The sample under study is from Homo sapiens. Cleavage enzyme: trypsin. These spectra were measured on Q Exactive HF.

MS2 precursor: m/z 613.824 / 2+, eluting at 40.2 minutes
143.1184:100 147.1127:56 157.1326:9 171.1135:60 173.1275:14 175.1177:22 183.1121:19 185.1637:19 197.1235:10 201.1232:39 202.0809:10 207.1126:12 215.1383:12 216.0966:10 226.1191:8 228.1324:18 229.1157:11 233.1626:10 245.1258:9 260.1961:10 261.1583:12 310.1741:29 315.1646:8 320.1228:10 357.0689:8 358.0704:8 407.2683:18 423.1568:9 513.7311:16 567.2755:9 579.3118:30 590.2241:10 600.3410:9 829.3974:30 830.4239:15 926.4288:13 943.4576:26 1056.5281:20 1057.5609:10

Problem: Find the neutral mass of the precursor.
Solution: Result 1225.633 Da; calc: (m/z − 1.00728) × 2.

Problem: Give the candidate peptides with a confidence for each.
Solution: AVLNSYGDFIK [99%]

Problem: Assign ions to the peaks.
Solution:
| m/z | ion |
|---|---|
| 143.1184 | a2 |
| 147.1127 | y1 |
| 171.1135 | b2 |
| 202.0809 | int. NS |
| 228.1324 | int. LN |
| 233.1626 | int. FI-CO |
| 260.1961 | y2 |
| 261.1583 | int. FI |
| 315.1646 | int. LNS |
| 320.1228 | int. GDF |
| 407.2683 | y3 |
| 579.3118 | y5 |
| 829.3974 | y7 |
| 926.4288 | y8-NH3 |
| 943.4576 | y8 |
| 1056.5281 | y9 |

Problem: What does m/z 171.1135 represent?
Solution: The peak at m/z 171.1135 comes from b2, that is, the first 2 residues (AV), charge 1+.

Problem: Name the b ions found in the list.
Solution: b2.

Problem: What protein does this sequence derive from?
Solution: EF-hand domain-containing family member C2 (EFHC2, Q5JST6), residues 302 to 312.

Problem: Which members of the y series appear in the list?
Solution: y1, y2, y3, y5, y7, y8 and y9.